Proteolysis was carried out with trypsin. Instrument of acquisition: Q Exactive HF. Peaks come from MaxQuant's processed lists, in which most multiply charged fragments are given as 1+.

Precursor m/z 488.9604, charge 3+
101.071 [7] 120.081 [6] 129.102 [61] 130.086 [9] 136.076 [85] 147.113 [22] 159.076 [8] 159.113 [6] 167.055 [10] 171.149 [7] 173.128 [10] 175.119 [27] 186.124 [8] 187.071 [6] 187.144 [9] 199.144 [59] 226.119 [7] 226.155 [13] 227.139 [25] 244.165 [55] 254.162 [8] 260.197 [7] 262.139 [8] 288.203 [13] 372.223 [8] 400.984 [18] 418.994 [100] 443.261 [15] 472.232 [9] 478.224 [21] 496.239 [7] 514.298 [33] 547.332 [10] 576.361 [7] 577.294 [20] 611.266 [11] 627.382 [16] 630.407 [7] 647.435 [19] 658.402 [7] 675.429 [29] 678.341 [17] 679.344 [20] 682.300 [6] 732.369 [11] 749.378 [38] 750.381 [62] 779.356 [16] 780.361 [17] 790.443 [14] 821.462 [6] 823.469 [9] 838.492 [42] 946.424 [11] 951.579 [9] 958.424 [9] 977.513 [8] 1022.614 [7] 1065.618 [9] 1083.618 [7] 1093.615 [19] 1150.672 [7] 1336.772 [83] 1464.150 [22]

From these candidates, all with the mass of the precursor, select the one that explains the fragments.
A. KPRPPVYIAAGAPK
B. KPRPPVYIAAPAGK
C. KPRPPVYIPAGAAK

Answer: A

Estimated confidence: firm
Fragment ions:
  136.076 imm Y
  1336.772 y13
  129.102 y1-H2O
  244.165 y2
  838.492 b7
  514.298 y6
  675.429 b6
  227.139 y2-NH3
  147.113 y1
  647.435 a6
  627.382 y7
  443.261 y5
  790.443 y8
  226.155 b2
  547.332 b10²⁺
  951.579 b8
  130.086 y1-NH3
  372.223 y4
  254.162 int PR
  576.361 b5
  1150.672 b11
  658.402 b6-NH3
  1022.614 b9
  1083.618 y11
  226.119 int GAP
  821.462 b7-NH3